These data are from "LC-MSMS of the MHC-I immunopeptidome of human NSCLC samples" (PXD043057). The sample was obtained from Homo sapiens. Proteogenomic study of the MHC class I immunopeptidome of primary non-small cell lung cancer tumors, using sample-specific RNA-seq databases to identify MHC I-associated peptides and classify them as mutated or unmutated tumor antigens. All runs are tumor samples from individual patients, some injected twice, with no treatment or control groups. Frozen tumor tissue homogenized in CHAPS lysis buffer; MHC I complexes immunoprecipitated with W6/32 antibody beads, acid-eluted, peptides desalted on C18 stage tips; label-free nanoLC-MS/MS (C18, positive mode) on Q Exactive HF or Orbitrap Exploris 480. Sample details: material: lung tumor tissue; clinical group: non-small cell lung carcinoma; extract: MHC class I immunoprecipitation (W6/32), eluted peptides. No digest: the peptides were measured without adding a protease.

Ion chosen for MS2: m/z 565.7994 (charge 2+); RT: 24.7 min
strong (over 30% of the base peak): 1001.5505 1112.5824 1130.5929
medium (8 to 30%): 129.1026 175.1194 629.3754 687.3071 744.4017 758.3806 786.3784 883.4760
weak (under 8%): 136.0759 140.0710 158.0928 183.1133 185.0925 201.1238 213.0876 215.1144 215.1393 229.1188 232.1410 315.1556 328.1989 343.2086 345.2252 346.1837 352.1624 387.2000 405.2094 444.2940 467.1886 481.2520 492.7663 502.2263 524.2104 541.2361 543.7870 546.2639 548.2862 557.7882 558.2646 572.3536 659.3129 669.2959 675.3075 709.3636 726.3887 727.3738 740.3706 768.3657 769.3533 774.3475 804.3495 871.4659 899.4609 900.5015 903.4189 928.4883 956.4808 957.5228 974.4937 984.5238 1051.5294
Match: ETRDGQVLGR
How sure: almost certain, 99%
Mods: none | Calculated mass: 1129.5840 Da | Share of listed intensity explained: 72% | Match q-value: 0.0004 | Taxon: Homo sapiens | Measured neutral mass: 1129.584 Da
Peaks accounted for: y1-NH3+ 158.0928 | y1+ 175.1194 | b2-H2O+ 213.0876 | y2-NH3+ 215.1144 | y2+ 232.1410 | y3-NH3+ 328.1989 | y3+ 345.2252 | b3+ 387.2000 | y4+ 444.2940 | y9-NH3++ 492.7663 | b4+ 502.2263 | b5-H2O+ 541.2361 | y5+ 572.3536 | y6+ 629.3754 | a6+ 659.3129 | b6-H2O+ 669.2959 | b6+ 687.3071 | y7-H2O+ 726.3887 | y7-NH3+ 727.3738 | y7+ 744.4017 | a7+ 758.3806 | b7-H2O+ 768.3657 | b7-NH3+ 769.3533 | b7+ 786.3784 | a8+ 871.4659 | y8-NH3+ 883.4760 | b8+ 899.4609 | y8+ 900.5015 | a9+ 928.4883 | b9+ 956.4808 | y9-NH3+ 984.5238 | y9+ 1001.5505 | p+ 1130.5929
Another precursor seems to contribute: EVVEEAENGR (2+, m/z 566.27): b2+ 229.1188 | y3+ 346.1837 | y5+ 546.2639 | y6+ 675.3075 | y7+ 804.3495 | y8+ 903.4189